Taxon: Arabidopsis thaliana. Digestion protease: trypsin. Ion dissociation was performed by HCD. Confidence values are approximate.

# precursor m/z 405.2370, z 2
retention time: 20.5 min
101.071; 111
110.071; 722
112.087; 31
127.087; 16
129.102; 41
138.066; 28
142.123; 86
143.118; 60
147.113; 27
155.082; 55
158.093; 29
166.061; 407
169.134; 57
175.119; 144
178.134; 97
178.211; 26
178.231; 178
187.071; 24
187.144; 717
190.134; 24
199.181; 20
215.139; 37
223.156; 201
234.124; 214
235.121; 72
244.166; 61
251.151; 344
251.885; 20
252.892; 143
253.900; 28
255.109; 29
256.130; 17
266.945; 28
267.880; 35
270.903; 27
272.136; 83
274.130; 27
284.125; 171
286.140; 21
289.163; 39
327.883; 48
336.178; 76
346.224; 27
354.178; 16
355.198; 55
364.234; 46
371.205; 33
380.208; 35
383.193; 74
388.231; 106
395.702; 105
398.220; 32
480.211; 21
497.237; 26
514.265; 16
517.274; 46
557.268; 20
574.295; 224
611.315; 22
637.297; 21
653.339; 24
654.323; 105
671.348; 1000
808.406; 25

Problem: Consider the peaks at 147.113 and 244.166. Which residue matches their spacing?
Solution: The gap is 97.053, which matches proline (P), residue mass 97.053.

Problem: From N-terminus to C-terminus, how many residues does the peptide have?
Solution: It contains 7 residues.

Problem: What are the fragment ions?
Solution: 147.113 (y(1)), 244.166 (y(2)), 251.151 (b(2)), 398.220 (b(3)), 129.102 (y(1)-H2O), 380.208 (b(3)-H2O), 223.156 (a(2)), 110.071 (immonium H)

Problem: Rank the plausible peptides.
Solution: HIFPAPK
Confidence in the match: probable, 85%